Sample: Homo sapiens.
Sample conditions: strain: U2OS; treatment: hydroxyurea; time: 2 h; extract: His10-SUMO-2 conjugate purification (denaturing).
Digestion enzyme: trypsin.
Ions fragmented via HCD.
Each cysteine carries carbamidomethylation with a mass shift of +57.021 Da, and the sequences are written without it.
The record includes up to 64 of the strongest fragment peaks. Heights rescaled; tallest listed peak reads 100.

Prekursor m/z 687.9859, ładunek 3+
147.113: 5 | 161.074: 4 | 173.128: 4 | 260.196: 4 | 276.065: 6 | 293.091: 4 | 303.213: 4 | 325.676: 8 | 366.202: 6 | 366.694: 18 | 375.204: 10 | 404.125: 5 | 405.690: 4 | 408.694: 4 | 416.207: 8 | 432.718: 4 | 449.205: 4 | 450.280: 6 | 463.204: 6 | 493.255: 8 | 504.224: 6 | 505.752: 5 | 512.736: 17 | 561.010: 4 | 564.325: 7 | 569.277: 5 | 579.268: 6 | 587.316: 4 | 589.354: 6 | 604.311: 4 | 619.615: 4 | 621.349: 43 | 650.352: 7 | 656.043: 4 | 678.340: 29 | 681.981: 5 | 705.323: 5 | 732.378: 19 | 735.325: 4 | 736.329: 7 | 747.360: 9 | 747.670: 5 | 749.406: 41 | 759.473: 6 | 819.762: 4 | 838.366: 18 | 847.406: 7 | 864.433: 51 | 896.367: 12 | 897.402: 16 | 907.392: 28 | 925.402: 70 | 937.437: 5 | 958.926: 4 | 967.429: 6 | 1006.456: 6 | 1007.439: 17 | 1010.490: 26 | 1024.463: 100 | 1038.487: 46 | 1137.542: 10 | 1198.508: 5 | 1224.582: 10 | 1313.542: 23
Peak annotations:
147.113 → y(1)+
303.213 → y(2)+
450.280 → y(3)+
564.325 → y(4)+
621.349 → y(5)+
749.406 → y(6)+
375.204 → y(6)++
864.433 → y(7)+
432.718 → y(7)++
1024.463 → y(8)+
512.736 → y(8)++
1137.542 → y(9)+
569.277 → y(9)++
1224.582 → y(10)+
937.437 → y(15)++
416.207 → b(4)+
579.268 → b(5)+
678.340 → b(6)+
838.366 → b(7)+
925.402 → b(8)+
463.204 → b(8)++
1038.487 → b(9)+
1198.508 → b(10)+
1313.542 → b(11)+
604.311 → y(5)-NH3+
732.378 → y(6)-NH3+
366.694 → y(6)-NH3++
847.406 → y(7)-NH3+
1006.456 → y(8)-H2O+
1007.439 → y(8)-NH3+
504.224 → y(8)-NH3++
907.392 → b(8)-H2O+
161.074 → a(2)+
897.402 → a(8)+
1010.490 → a(9)+
681.981 → precursor-H2O+++
276.065 → internal CD
404.125 → internal CDQ
First choice: GMARYVCSICDQGNFRK 99%
Modifications: only the fixed ones; Formula: C85H136N28O26S3; Share of listed intensity explained: 83%; From protein: Zinc finger and BTB domain-containing protein 1 (ZBTB1, Q9Y2K1); Residues: 630-646; Organism: Homo sapiens; Order taken from the database: G1-M2, A3-R4